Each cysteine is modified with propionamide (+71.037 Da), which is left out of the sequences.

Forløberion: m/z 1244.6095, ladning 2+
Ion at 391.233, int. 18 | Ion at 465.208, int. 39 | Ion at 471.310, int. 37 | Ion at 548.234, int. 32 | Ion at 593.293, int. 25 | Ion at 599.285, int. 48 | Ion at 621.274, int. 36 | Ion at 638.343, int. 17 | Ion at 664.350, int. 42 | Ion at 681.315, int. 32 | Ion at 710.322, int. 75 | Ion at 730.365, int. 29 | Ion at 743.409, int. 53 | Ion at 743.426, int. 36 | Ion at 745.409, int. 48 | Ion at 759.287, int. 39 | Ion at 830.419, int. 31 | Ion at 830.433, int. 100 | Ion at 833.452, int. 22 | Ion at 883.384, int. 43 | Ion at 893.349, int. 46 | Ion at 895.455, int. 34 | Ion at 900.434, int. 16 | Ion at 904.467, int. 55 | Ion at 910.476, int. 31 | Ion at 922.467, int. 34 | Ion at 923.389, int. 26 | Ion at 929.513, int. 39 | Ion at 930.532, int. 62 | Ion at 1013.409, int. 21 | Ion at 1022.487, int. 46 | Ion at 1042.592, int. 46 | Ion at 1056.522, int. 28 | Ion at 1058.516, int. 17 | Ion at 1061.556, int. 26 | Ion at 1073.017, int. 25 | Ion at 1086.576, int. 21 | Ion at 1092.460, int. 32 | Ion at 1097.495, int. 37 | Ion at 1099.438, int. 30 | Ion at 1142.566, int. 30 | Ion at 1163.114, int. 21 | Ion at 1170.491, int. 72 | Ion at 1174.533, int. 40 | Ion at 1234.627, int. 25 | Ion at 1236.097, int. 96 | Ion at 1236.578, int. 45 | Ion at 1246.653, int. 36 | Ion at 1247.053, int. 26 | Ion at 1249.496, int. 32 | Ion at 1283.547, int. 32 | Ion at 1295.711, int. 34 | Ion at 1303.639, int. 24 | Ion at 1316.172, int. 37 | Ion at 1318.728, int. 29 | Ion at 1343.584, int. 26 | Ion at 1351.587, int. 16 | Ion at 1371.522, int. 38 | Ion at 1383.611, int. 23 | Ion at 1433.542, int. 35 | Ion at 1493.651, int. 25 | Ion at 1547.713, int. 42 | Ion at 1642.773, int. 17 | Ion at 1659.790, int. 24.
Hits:
* TFCFTNEGQALYLVSPTEIQR: strong
PTMs: only the fixed ones
Chemical formula: C111H170N28O35S
Precursor mass error: -2.4 ppm
Matched intensity: 20%
Bonds covered: 6 of 20
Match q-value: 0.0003
Source protein: Syntaxin-binding protein 5-like (STXBP5L, Q9Y2K9)
Residues: 1030-1050
Fragment assignments:
Ion at 391.233, int. 18 unassigned | Ion at 465.208, int. 39 unassigned | Ion at 471.310, int. 37 unassigned | Ion at 548.234, int. 32 unassigned | Ion at 593.293, int. 25 unassigned | Ion at 599.285, int. 48 unassigned | Ion at 621.274, int. 36 unassigned | Ion at 638.343, int. 17 unassigned | Ion at 664.350, int. 42 unassigned | Ion at 681.315, int. 32 unassigned | Ion at 710.322, int. 75 unassigned | Ion at 730.365, int. 29 unassigned | Ion at 743.409, int. 53 y6 | Ion at 743.426, int. 36 unassigned | Ion at 745.409, int. 48 unassigned | Ion at 759.287, int. 39 unassigned | Ion at 830.419, int. 31 unassigned | Ion at 830.433, int. 100 y7 | Ion at 833.452, int. 22 unassigned | Ion at 883.384, int. 43 unassigned | Ion at 893.349, int. 46 unassigned | Ion at 895.455, int. 34 unassigned | Ion at 900.434, int. 16 unassigned | Ion at 904.467, int. 55 unassigned | Ion at 910.476, int. 31 unassigned | Ion at 922.467, int. 34 unassigned | Ion at 923.389, int. 26 unassigned | Ion at 929.513, int. 39 y8 | Ion at 930.532, int. 62 unassigned | Ion at 1013.409, int. 21 unassigned | Ion at 1022.487, int. 46 unassigned | Ion at 1042.592, int. 46 y9 | Ion at 1056.522, int. 28 unassigned | Ion at 1058.516, int. 17 unassigned | Ion at 1061.556, int. 26 unassigned | Ion at 1073.017, int. 25 unassigned | Ion at 1086.576, int. 21 unassigned | Ion at 1092.460, int. 32 unassigned | Ion at 1097.495, int. 37 unassigned | Ion at 1099.438, int. 30 b9 | Ion at 1142.566, int. 30 unassigned | Ion at 1163.114, int. 21 unassigned | Ion at 1170.491, int. 72 b10 | Ion at 1174.533, int. 40 unassigned | Ion at 1234.627, int. 25 unassigned | Ion at 1236.097, int. 96 p-NH3++ | Ion at 1236.578, int. 45 unassigned | Ion at 1246.653, int. 36 unassigned | Ion at 1247.053, int. 26 unassigned | Ion at 1249.496, int. 32 unassigned | Ion at 1283.547, int. 32 unassigned | Ion at 1295.711, int. 34 unassigned | Ion at 1303.639, int. 24 unassigned | Ion at 1316.172, int. 37 unassigned | Ion at 1318.728, int. 29 y11 | Ion at 1343.584, int. 26 unassigned | Ion at 1351.587, int. 16 unassigned | Ion at 1371.522, int. 38 unassigned | Ion at 1383.611, int. 23 unassigned | Ion at 1433.542, int. 35 unassigned | Ion at 1493.651, int. 25 unassigned | Ion at 1547.713, int. 42 unassigned | Ion at 1642.773, int. 17 unassigned | Ion at 1659.790, int. 24 unassigned.

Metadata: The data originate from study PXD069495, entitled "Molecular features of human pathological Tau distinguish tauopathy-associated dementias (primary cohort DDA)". Material from Homo sapiens was analysed. Sample conditions: material: cerebral cortex; clinical group: Alzheimer disease; extract: sarkosyl-insoluble fraction. Digestion of the proteins employed trypsin. MS instrument: timsTOF Pro.